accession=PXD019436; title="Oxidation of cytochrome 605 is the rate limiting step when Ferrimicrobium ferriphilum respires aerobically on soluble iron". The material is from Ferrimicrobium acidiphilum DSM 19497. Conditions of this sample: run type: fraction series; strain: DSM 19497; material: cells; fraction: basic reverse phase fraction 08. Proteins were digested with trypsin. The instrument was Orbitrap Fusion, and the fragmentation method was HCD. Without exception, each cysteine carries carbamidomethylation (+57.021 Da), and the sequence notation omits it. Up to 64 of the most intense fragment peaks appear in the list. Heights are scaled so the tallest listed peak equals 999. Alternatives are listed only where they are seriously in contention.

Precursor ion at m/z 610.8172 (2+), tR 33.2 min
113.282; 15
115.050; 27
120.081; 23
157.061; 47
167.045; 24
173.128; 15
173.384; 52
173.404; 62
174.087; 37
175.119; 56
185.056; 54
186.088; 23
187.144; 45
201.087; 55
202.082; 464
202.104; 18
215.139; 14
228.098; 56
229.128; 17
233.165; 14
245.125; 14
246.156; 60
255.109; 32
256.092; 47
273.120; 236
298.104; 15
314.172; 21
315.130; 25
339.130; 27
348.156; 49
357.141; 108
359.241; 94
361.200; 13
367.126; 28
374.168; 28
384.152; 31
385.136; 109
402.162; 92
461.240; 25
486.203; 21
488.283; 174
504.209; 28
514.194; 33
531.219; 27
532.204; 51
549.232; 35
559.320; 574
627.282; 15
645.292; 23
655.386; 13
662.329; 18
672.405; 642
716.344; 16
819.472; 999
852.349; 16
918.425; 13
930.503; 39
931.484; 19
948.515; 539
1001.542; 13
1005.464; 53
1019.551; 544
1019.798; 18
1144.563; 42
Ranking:
- SNAEFLAEIAR (99%)
PTMs: none
Formula: C53H85N15O18
Calculated mass: 1219.6197 Da
Backbone bonds with an ion: 9 of 10
Protein: Transcription termination factor Rho (rho, A0A0D8FWA6)
Residues: 582-592
Protein's organism: Ferrimicrobium acidiphilum
Precursor neutral mass: 1219.620 Da
Explained peaks: 175.12 [y1], 246.16 [y2], 359.24 [y3], 488.28 [y4], 559.32 [y5], 672.41 [y6], 819.47 [y7], 948.52 [y8], 1019.55 [y9], 202.08 [b2], 273.12 [b3], 402.16 [b4], 549.23 [b5], 229.13 [y2-NH3], 930.50 [y8-H2O], 931.48 [y8-NH3], 1001.54 [y9-H2O], 185.06 [b2-NH3], 255.11 [b3-H2O], 256.09 [b3-NH3], 384.15 [b4-H2O], 385.14 [b4-NH3], 531.22 [b5-H2O], 532.20 [b5-NH3], 645.29 [b6-NH3], 174.09 [a2], 245.13 [a3], 374.17 [a4], 186.09 [int(NA)], 201.09 [int(AE)], 314.17 [int(LAE)], 315.13 [int(NAE)], 348.16 [int(AEF)], 461.24 [int(AEFL)], 120.08 [imm(F)]